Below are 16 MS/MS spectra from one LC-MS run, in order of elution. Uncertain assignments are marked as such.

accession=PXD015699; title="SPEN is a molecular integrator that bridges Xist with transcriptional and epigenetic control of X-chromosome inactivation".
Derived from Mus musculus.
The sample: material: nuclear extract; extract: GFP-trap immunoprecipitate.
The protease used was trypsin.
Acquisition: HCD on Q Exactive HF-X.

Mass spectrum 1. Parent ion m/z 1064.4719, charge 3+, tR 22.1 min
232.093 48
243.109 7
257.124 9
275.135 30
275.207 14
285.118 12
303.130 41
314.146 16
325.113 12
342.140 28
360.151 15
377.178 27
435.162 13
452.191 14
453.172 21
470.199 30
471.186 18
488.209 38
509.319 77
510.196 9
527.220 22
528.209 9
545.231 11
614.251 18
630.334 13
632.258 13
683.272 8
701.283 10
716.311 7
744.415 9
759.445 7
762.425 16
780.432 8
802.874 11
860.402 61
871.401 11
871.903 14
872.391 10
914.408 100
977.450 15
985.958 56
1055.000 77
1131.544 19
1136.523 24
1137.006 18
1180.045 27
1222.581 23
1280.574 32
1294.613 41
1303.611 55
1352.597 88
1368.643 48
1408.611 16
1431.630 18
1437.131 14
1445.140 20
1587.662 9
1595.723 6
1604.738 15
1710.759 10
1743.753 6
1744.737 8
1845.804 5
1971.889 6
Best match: SSGAGQGSSNSVSDTGAHGVQGSSAGTPSS(ph)PHKK
Match confidence: 80%
Alternatives: SSGAGQGSSNSVSDTGAHGVQGSSAGTPS(ph)SPHKK [5%]
These differ only in where the modification sits.
Precursor neutral mass: 3190.394 Da
Explained peaks for the leading candidate: 232.093 is b3 | 243.109 is internal-GQG | 257.124 is internal-AGQ | 275.135 is a4 | 275.207 is y2 | 285.118 is b4-H2O | 303.130 is b4 | 314.146 is internal-GAGQ | 342.140 is b5-H2O | 360.151 is b5 | 470.199 is b6-H2O | 471.186 is b6-NH3 | 488.209 is b6 | 509.319 is y4 | 527.220 is b7-H2O | 528.209 is b7-NH3 | 545.231 is b7 | 614.251 is b8-H2O | 632.258 is b8 | 701.283 is b9-H2O | 716.311 is y14-NH3++ | 762.425 is y7-H3PO4 | 802.874 is y16++ | 860.402 is y7 | 871.401 is y17++ | 871.903 is y17++ isotope | 977.450 is y20-NH3++ | 985.958 is y20++ | 1136.523 is y23++ | 1180.045 is y24++ | 1280.574 is y26++ | 1303.611 is y28-H3PO4++ | 1352.597 is y28++ | 1431.630 is y14-NH3 | 1445.140 is y30++ | 1587.662 is b18 | 1604.738 is y16 | 1743.753 is b20

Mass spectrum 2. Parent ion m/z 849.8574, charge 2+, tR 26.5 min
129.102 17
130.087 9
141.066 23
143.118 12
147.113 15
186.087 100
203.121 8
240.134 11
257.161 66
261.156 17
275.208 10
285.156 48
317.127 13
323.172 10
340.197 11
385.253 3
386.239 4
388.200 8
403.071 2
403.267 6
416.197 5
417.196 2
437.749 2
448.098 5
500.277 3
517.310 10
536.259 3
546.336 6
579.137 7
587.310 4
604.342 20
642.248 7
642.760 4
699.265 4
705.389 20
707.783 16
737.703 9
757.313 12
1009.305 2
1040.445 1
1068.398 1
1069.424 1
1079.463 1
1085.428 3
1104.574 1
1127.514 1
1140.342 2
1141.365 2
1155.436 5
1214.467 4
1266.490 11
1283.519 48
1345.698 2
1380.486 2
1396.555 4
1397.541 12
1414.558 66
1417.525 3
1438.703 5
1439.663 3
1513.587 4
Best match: GGAVMCE(-h2o)NCM(ox)TSNQKK
Match confidence: 85%
Matched intensity: 72%; Cleavages seen: 9 of 15; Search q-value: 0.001; Precursor neutral mass: 1697.700 Da
Explained peaks: 129.102 is y1-H2O | 130.087 is y1-NH3 | 147.113 is y1 | 186.087 is b3 | 257.161 is a4 | 275.208 is y2 | 285.156 is b4 | 385.253 is y3-H2O | 386.239 is y3-NH3 | 388.200 is a5 | 403.267 is y3 | 416.197 is b5 | 517.310 is y4 | 587.310 is y5-NH3 | 604.342 is y5 | 699.265 is y12-NH3++ | 705.389 is y6 | 707.783 is y12++ | 757.313 is y13++ | 1266.490 is y11-NH3 | 1283.519 is y11 | 1396.555 is y12-H2O | 1397.541 is y12-NH3 | 1414.558 is y12

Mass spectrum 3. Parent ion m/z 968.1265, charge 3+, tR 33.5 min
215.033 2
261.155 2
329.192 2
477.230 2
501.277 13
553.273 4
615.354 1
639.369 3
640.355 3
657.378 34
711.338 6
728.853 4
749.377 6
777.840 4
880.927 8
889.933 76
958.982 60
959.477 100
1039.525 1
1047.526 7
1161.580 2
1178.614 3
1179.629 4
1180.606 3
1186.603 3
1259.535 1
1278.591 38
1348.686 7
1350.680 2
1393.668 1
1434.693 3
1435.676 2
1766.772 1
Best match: RPPSDLYLPPPDHGTPARGS(ph)PHSEGGK
Match confidence: 80%
Precursor neutral mass: 2901.358 Da
Explained peaks: 261.155 is y3 | 477.230 is y5 | 553.273 is b5 | 711.338 is y7 | 728.853 is y15-H3PO4++ | 777.840 is y15++ | 1047.526 is b20-H3PO4++ | 1161.580 is y12-H3PO4 | 1259.535 is y12 | 1348.686 is b12 | 1766.772 is y17

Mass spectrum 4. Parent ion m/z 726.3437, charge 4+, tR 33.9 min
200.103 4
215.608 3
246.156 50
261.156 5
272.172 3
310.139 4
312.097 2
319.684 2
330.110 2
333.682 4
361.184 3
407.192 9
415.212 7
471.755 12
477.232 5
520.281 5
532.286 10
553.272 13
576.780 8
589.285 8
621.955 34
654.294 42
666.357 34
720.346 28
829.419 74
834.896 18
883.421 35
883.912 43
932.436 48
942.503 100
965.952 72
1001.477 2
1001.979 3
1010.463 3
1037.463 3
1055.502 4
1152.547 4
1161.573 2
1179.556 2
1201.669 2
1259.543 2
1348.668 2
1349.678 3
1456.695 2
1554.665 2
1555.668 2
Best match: RPPSDLYLPPPDHGTPARGS(ph)PHSEGGK
Match confidence: 75%
Precursor neutral mass: 2901.346 Da
Explained peaks: 261.156 is y3 | 310.139 is internal-PPD | 333.682 is b6++ | 407.192 is internal-PPPD | 415.212 is b7++ | 471.755 is b8++ | 477.232 is y5 | 520.281 is b9++ | 553.272 is b5 | 654.294 is y19+++ | 666.357 is b6 | 829.419 is b7 | 834.896 is y17-H3PO4++ | 883.421 is y18-H3PO4++ | 942.503 is b8 | 1161.573 is y12-H3PO4 | 1259.543 is y12 | 1456.695 is y15-H3PO4 | 1554.665 is y15 | 1555.668 is y15 isotope

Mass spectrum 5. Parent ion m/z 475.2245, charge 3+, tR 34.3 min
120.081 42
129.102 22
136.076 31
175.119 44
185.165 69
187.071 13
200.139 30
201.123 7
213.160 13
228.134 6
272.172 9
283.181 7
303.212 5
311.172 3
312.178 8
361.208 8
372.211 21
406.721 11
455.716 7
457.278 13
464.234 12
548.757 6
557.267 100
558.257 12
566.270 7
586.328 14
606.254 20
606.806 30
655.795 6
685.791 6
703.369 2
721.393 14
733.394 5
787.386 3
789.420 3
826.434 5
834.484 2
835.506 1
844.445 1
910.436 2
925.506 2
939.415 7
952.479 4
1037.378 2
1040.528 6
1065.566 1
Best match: IVGEDS(ph)PSRLDR
Match confidence: 98%
Matched intensity: 54%; Cleavages seen: 5 of 11; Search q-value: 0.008; Precursor neutral mass: 1422.652 Da
Explained peaks: 175.119 is y1 | 185.165 is a2 | 187.071 is internal-GE | 213.160 is b2 | 372.211 is y6++ | 406.721 is y7-H3PO4++ | 455.716 is y7++ | 464.234 is y8-H3PO4++ | 557.267 is y10-H3PO4++ | 606.254 is y10++ | 606.806 is y11-H3PO4++ | 655.795 is y11++

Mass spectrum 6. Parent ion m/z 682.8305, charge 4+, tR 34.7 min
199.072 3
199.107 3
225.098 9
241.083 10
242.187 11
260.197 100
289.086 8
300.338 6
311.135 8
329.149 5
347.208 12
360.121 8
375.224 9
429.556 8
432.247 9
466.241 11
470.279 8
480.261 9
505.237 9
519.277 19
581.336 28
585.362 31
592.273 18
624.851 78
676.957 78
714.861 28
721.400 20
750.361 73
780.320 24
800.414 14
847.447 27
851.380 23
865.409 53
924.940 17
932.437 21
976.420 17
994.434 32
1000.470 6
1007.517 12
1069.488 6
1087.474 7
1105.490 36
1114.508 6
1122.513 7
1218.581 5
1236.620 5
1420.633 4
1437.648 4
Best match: AALSHQLGSPSNKDSLQEN(deam)GSSSGDLK
Match confidence: 90%
Matched intensity: 39%; Cleavages seen: 10 of 26; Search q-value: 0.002; Precursor neutral mass: 2727.293 Da
Explained peaks: 242.187 is y2-H2O | 260.197 is y2 | 329.149 is internal-GSPS | 375.224 is y3 | 432.247 is y4 | 466.241 is internal-LSHQ | 480.261 is b5 | 519.277 is y5 | 721.400 is b7 | 750.361 is y8 | 847.447 is b9-H2O | 932.437 is y18++ | 976.420 is y10-H2O | 994.434 is y10 | 1437.648 is y14

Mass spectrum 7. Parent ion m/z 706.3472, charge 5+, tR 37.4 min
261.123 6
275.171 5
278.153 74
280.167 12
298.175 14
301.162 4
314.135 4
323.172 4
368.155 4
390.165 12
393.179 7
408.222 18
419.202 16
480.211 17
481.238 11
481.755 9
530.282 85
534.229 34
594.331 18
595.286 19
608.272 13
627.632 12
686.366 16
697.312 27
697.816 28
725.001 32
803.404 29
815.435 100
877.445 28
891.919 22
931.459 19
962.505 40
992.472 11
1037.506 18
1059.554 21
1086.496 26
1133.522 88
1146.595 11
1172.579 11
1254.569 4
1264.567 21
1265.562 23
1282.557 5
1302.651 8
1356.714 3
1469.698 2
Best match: GSRPGKS(ph)PERSHIPSEPYEPISPPQGPAVHEK
Match confidence: 35%
Alternatives: GSRPGKSPERS(ph)HIPSEPYEPISPPQGPAVHEK [10%]
These differ only in where the modification sits.
Precursor neutral mass: 3526.700 Da
Explained peaks for the leading candidate: 280.167 is internal-IPS-H2O | 298.175 is internal-IPS | 301.162 is b3 | 314.135 is internal-PSE | 323.172 is internal-PPQ | 390.165 is internal-EPY | 481.755 is y9++ | 530.282 is y10++ | 686.366 is b13-H3PO4++ | 891.919 is b16++ | 962.505 is y9 | 1037.506 is b19-H3PO4++ | 1059.554 is y10 | 1086.496 is b19++ | 1146.595 is y11 | 1356.714 is y13 | 1469.698 is b13

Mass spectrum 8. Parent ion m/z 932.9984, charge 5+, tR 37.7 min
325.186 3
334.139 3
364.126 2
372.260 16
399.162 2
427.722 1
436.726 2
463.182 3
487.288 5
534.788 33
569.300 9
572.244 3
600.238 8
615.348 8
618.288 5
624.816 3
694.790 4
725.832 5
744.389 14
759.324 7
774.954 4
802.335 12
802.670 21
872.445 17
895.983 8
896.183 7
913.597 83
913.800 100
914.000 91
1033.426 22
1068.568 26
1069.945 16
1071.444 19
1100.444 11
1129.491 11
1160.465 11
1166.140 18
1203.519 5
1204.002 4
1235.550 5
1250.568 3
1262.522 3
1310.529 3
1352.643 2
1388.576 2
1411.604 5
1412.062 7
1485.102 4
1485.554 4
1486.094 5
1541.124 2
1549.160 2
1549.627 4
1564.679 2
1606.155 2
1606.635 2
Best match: GEFEHSETREGETQSGTFEHESQSDFQNSQS(ph)PVQEQDKPK
Match confidence: 90%
Matched intensity: 35%; Cleavages seen: 17 of 39; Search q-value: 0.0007; Precursor neutral mass: 4659.956 Da
Explained peaks: 325.186 is internal-PVQ | 334.139 is b3 | 364.126 is internal-S(ph)PV | 372.260 is y3 | 427.722 is y7-H2O++ | 436.726 is y7++ | 463.182 is b4 | 487.288 is y4 | 534.788 is y9++ | 569.300 is y10-H3PO4++ | 572.244 is a5 | 600.238 is b5 | 615.348 is y5 | 618.288 is y10++ | 694.790 is b12++ | 725.832 is y12++ | 744.389 is y6 | 759.324 is b20+++ | 802.335 is b21+++ | 802.670 is b21+++ isotope | 872.445 is y7 | 1068.568 is y9 | 1069.945 is b19++ | 1235.550 is y10 | 1310.529 is b23++ | 1388.576 is b12 | 1485.102 is b26++ | 1606.155 is b28++

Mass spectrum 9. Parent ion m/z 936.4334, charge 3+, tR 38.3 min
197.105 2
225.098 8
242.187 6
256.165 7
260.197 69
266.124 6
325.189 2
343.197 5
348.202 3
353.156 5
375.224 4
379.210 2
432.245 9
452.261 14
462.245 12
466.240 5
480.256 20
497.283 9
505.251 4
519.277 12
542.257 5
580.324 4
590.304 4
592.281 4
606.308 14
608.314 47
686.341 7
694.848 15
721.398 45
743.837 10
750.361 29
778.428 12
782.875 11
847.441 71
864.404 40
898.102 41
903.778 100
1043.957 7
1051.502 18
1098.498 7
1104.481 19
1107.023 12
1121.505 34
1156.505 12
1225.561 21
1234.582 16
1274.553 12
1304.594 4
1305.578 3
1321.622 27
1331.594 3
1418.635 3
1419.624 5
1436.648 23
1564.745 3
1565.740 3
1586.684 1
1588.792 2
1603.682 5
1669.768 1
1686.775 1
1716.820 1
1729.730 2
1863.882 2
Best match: AALSHQLGS(ph)PSNKDSLQENGSSSGDLK
Match confidence: 90%
Alternatives: AALSHQLGSPS(ph)NKDSLQENGSSSGDLK [5%]
These differ only in where the modification sits.
Matched intensity: 86%; Cleavages seen: 17 of 26; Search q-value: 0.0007; Precursor neutral mass: 2806.278 Da
Explained peaks for the leading candidate: 197.105 is internal-SH-CO | 225.098 is internal-SH | 242.187 is y2-H2O | 256.165 is b3 | 260.197 is y2 | 266.124 is internal-HQ | 325.189 is b4-H2O | 343.197 is b4 | 353.156 is internal-SHQ | 375.224 is y3 | 379.210 is internal-HQL | 432.245 is y4 | 452.261 is a5 | 462.245 is b5-H2O | 466.240 is internal-LSHQ | 480.256 is b5 | 519.277 is y5 | 542.257 is internal-PSNKD | 580.324 is a6 | 590.304 is b6-H2O | 606.308 is y6 | 608.314 is b6 | 694.848 is b14-H3PO4++ | 721.398 is b7 | 743.837 is b14++ | 750.361 is y8 | 782.875 is y15++ | 847.441 is b9-H3PO4 | 864.404 is y9 | 903.778 is prec-H3PO4+++ | 1043.957 is y20++ | 1051.502 is y21-H3PO4++ | 1104.481 is y11-NH3 | 1121.505 is y11 | 1225.561 is b25-H3PO4++ | 1234.582 is y12 | 1274.553 is b25++ | 1304.594 is y13-NH3 | 1321.622 is y13 | 1418.635 is y14-H2O | 1419.624 is y14-NH3 | 1436.648 is y14 | 1564.745 is y15 | 1565.740 is y15 isotope | 1588.792 is b16-H3PO4 | 1669.768 is b16-NH3 | 1686.775 is b16

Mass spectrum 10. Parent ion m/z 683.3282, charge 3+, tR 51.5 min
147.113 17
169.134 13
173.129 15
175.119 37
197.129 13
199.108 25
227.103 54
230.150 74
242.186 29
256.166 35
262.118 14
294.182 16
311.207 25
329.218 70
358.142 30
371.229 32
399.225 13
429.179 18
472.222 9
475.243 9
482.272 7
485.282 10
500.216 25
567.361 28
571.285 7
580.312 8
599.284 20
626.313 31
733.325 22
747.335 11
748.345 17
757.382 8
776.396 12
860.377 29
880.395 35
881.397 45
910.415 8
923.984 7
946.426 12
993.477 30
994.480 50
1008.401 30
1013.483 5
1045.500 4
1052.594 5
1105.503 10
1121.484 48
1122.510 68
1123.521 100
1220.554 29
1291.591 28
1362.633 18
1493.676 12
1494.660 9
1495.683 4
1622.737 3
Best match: TKVPEMAAVLCS(-h2o)H(ox)CGQTFK
Match confidence: 40%
Precursor neutral mass: 2046.963 Da
Explained peaks: 147.113 is y1 | 230.150 is b2 | 294.182 is y2 | 311.207 is b3-H2O | 329.218 is b3 | 358.142 is internal-PEM | 429.179 is internal-PEMA | 500.216 is internal-PEMAA | 580.312 is y5 | 599.284 is internal-PEMAAV | 747.335 is y14++ | 757.382 is b7 | 860.377 is y16++ | 1008.401 is y9 | 1121.484 is y10 | 1220.554 is y11 | 1291.591 is y12 | 1362.633 is y13 | 1493.676 is y14

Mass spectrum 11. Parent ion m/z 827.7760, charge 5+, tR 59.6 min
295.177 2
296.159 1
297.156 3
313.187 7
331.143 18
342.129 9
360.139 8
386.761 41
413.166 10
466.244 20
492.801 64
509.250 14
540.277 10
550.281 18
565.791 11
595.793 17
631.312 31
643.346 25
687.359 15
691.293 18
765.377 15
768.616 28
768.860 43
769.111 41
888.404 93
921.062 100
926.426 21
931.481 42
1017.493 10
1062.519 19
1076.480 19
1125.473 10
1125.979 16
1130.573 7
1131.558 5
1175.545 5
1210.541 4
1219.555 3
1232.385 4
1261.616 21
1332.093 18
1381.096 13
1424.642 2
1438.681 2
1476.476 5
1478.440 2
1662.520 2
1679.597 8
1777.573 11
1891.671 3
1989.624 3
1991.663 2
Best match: MLPHAPGVQMQAIPEDAVHEDS(ph)GDEDGEDPDKRISIR
Match confidence: 80%
Precursor neutral mass: 4133.844 Da
Explained peaks: 313.187 is internal-QAI | 331.143 is internal-MQA | 342.129 is internal-PED | 386.761 is y6++ | 413.166 is internal-PEDA | 466.244 is b9++ | 492.801 is y8++ | 550.281 is b5 | 595.793 is b11++ | 631.312 is b12++ | 643.346 is y11++ | 765.377 is y13++ | 921.062 is y24+++ | 931.481 is b9 | 1062.519 is b10 | 1076.480 is y19-H3PO4++ | 1125.473 is y19++ | 1125.979 is y19++ isotope | 1261.616 is b12 | 1332.093 is y24-H3PO4++

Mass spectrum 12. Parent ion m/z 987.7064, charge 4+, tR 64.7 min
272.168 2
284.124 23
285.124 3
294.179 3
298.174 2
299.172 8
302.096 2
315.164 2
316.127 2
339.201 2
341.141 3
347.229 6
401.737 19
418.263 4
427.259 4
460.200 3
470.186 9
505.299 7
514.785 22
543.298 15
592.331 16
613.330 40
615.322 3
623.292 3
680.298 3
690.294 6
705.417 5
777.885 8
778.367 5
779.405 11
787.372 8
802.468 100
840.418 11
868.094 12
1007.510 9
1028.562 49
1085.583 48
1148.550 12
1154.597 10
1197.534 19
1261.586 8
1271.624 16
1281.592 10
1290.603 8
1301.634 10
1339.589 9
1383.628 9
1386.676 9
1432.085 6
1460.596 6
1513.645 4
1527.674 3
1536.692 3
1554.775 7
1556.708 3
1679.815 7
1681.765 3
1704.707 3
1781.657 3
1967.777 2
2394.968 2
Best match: VAQKGEPS(ph)PTWESNITEKESDPADGEGPEPLSSALSK
Match confidence: 55%
Alternatives: VAQKGEPSPTWES(ph)NITEKESDPADGEGPEPLSSALSK [20%]; VAQKGEPSPTWESNIT(ph)EKESDPADGEGPEPLSSALSK [5%]; VAQKGEPSPT(ph)WESNITEKESDPADGEGPEPLSSALSK [5%]
These differ only in where the modification sits.
Precursor neutral mass: 3946.796 Da
Explained peaks for the leading candidate: 284.124 is internal-GEP | 298.174 is internal-PLS | 299.172 is b3 | 302.096 is internal-DGE | 315.164 is internal-KGE | 316.127 is internal-WE | 347.229 is y3 | 401.737 is y8++ | 418.263 is y4 | 470.186 is internal-PADGE | 505.299 is y5 | 514.785 is y10++ | 543.298 is y11++ | 592.331 is y6 | 613.330 is b6 | 705.417 is y7 | 777.885 is y16++ | 779.405 is b8-H3PO4 | 802.468 is y8 | 1028.562 is y10 | 1085.583 is y11 | 1148.550 is b21-H3PO4++ | 1197.534 is b21++ | 1386.676 is y14 | 1460.596 is b13-NH3 | 1554.775 is y16

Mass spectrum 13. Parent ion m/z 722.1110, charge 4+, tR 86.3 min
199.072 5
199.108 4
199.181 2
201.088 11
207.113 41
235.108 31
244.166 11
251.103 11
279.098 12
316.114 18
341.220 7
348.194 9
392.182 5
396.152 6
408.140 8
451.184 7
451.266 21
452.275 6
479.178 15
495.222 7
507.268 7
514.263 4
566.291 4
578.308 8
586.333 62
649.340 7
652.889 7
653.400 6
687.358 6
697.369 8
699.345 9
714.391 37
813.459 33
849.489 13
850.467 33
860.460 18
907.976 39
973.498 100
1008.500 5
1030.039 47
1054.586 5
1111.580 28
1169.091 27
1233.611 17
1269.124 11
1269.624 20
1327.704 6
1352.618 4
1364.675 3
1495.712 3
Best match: LAYAEDYIMDEEHSRLVGLLDLYR selected as M+1
Match confidence: 99%
Matched intensity: 66%; Cleavages seen: 12 of 23; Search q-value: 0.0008; Precursor neutral mass: 2884.415 Da (M+1 peak)
Explained peaks: 201.088 is internal-AE | 207.113 is internal-AY-CO | 235.108 is internal-AY | 251.103 is internal-DY-CO | 279.098 is internal-DY | 316.114 is internal-AED | 348.194 is b3 | 392.182 is internal-DYI | 396.152 is internal-EEH | 408.140 is internal-EDY | 451.266 is y3 | 479.178 is internal-YAED | 566.291 is y4 | 649.340 is y16+++ | 652.889 is y11++ | 849.489 is y7 | 850.467 is y14++ | 907.976 is y15++ | 973.498 is y16++ | 1030.039 is y17++ | 1111.580 is y18++ | 1169.091 is y19++ | 1233.611 is y20++ | 1269.124 is y21++ | 1269.624 is y21++ isotope

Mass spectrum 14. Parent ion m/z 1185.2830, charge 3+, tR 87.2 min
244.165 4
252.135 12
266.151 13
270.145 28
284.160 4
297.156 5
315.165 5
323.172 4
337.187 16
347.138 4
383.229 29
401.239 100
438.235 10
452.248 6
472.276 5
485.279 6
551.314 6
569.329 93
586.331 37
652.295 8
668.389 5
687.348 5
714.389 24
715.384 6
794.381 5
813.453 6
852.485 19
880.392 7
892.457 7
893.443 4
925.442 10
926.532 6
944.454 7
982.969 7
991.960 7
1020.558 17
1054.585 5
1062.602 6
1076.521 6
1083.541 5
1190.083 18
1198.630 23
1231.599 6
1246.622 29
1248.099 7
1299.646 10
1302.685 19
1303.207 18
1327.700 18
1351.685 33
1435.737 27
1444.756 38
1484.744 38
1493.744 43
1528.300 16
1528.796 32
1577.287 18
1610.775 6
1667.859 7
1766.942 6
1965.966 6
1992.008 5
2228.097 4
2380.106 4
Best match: LEQLDHRKPS(ph)PTQAAETPALDLPLPSVPAPATL
Match confidence: 40%
Alternatives: LEQLDHRKPSPTQAAET(ph)PALDLPLPSVPAPATL [30%]
These differ only in where the modification sits.
Precursor neutral mass: 3552.827 Da
Explained peaks for the leading candidate: 252.135 is internal-TPA-H2O | 266.151 is internal-PAP | 270.145 is internal-TPA | 284.160 is internal-PSV | 337.187 is internal-PAPA | 383.229 is y4-H2O | 401.239 is y4 | 438.235 is internal-PAPAT | 452.248 is internal-PSVPA | 472.276 is y5 | 551.314 is y6-H2O | 569.329 is y6 | 668.389 is y7 | 852.485 is y9 | 892.457 is b7 | 982.969 is b17-H2O++ | 991.960 is b17++ | 1020.558 is b8 | 1062.602 is y11 | 1190.083 is b21++ | 1246.622 is b22++ | 1302.685 is b24-H3PO4++ | 1351.685 is b24++ | 1484.744 is b27-NH3++ | 1528.300 is b29-H3PO4++ | 1528.796 is b29-H3PO4++ isotope | 1577.287 is b29++ | 1610.775 is b13

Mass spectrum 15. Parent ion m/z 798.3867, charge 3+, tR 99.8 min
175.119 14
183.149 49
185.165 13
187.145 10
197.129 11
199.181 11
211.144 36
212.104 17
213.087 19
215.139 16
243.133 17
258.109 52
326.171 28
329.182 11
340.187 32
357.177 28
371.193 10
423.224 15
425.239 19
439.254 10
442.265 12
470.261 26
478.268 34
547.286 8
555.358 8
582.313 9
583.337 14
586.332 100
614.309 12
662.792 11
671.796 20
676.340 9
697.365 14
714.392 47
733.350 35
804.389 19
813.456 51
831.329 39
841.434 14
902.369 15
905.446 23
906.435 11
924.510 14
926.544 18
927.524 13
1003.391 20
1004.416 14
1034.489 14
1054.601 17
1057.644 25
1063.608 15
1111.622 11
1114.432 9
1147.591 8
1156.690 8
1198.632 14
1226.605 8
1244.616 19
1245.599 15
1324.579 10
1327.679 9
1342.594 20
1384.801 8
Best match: GAEVLLEEPLPLETAGES(ph)PSFK
Match confidence: 98%
Matched intensity: 36%; Cleavages seen: 8 of 21; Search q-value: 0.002; Precursor neutral mass: 2392.138 Da
Explained peaks: 258.109 is b3 | 329.182 is a4 | 340.187 is internal-EPL | 357.177 is b4 | 442.265 is a5 | 470.261 is b5 | 478.268 is y4 | 547.286 is y5-H3PO4 | 662.792 is y12-H2O++ | 671.796 is y12++ | 733.350 is y7-H3PO4 | 804.389 is y8-H3PO4 | 831.329 is y7 | 841.434 is b8 | 902.369 is y8 | 905.446 is y9-H3PO4 | 1034.489 is y10-H3PO4 | 1244.616 is y12-H3PO4 | 1324.579 is y12-H2O | 1342.594 is y12

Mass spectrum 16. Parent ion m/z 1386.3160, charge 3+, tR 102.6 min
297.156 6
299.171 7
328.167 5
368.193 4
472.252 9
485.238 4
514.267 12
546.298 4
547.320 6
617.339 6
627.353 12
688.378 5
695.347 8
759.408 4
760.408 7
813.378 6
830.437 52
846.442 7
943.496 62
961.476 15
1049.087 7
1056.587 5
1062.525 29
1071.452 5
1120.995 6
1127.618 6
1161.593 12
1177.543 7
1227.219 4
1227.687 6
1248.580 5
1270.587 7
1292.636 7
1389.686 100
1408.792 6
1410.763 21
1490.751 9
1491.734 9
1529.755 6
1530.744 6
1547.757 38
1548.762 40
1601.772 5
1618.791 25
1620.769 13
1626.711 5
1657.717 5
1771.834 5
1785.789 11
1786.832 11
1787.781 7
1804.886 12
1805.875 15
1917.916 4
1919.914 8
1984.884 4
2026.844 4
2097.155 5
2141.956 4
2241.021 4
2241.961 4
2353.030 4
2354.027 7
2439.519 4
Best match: GQLADVCLDTPLCNGHTTGM(ox)D(-h2o)VLWAGTPMVTMPGETLASR
Match confidence: 10%
Alternatives: GQLADVCLD(-h2o)TPLCNGHTTGM(ox)DVLWAGTPMVTMPGETLASR [10%]; GQLADVCLDT(-h2o)PLCNGHTTGM(ox)DVLWAGTPMVTMPGETLASR [5%]; GQLADVCLDTPLCNGHT(-h2o)TGM(ox)DVLWAGTPMVTMPGETLASR [5%]
These differ only in where the modification sits.
Precursor neutral mass: 4155.926 Da
Explained peaks for the leading candidate: 299.171 is b3 | 328.167 is internal-PMV | 485.238 is b5 | 547.320 is y5 | 695.347 is y13++ | 830.437 is y8 | 961.476 is y9 | 1062.525 is y10 | 1161.593 is y11 | 1292.636 is y12 | 1389.686 is y13 | 1529.755 is y15-H2O | 1547.757 is y15 | 1548.762 is y15 isotope | 1601.772 is y16-NH3 | 1618.791 is y16 | 1804.886 is y17 | 1805.875 is y17 isotope